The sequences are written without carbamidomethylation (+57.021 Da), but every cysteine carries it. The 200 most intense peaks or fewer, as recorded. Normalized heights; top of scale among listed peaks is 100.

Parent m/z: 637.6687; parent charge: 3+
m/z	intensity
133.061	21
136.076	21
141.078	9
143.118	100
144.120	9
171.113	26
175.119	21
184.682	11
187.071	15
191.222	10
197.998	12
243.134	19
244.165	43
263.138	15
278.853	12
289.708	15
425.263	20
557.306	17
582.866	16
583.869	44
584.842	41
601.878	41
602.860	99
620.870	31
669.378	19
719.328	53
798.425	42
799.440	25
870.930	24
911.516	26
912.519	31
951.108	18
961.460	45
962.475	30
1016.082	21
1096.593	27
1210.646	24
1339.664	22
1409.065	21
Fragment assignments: [(143.118, "a2"), (144.120, "a2 iso1"), (171.113, "b2"), (175.119, "y1"), (425.263, "y3"), (669.378, "y5"), (798.425, "y6"), (870.930, "y16^2+"), (911.516, "y7"), (1096.593, "y9"), (1210.646, "y10"), (1339.664, "y11")]
Peptide call: AVGGSSLENGQIELMLHR (90%)
Calculated monoisotopic mass: 1909.9680 Da | Mass error: +8.5 ppm | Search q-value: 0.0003

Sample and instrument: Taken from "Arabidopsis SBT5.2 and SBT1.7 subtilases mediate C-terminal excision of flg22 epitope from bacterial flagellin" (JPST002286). Sample conditions: organism: Arabidopsis thaliana; strain: Columbia; material: native 2D gel piece of submerged culture medium; genotype: wild type; medium: B5 liquid medium with 1% sucrose; extract: in-gel Lys-C/trypsin digest. Protease for the digest: trypsin. The spectra come from Q Exactive, and fragmentation was by HCD.